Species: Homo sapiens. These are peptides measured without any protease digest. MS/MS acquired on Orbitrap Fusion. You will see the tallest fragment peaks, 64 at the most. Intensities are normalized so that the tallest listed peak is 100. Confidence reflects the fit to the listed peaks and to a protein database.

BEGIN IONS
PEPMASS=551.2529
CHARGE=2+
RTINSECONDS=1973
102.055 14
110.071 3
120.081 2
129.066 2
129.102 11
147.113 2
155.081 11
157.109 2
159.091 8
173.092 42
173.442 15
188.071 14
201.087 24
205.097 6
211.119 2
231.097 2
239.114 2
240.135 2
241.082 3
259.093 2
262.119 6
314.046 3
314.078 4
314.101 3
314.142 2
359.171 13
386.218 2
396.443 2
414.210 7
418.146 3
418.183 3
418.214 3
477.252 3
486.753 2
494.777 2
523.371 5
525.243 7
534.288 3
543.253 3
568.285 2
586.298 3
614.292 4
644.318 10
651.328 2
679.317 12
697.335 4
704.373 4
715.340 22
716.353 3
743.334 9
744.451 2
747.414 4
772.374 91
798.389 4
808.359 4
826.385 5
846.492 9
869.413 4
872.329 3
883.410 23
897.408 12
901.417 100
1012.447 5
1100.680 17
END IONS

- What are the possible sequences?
  AEEGAREPGW 0.99

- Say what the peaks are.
  y1 (205.097), y2 (262.119), y3 (359.171), y5 (644.318), y7 (772.374), y8 (901.417), b2 (201.087), b6 (614.292), b7 (743.334), b9 (897.408), y8-H2O (883.410), y9-H2O (1012.447), a2 (173.092), a6 (586.298), a7 (715.340), a9 (869.413), internal GA (129.066), internal PG (155.081), internal EE-CO (231.097), internal EE-H2O (241.082), internal EE (259.093), internal EGAR (414.210), immonium E (102.055), immonium W (159.091)

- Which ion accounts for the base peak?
  You are looking at y8 at m/z 901.417, which corresponds to the last 8 residues (EGAREPGW), charge 1+.

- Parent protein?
  Transcription factor SOX-12 (SOX12, O15370), residues 23 to 32.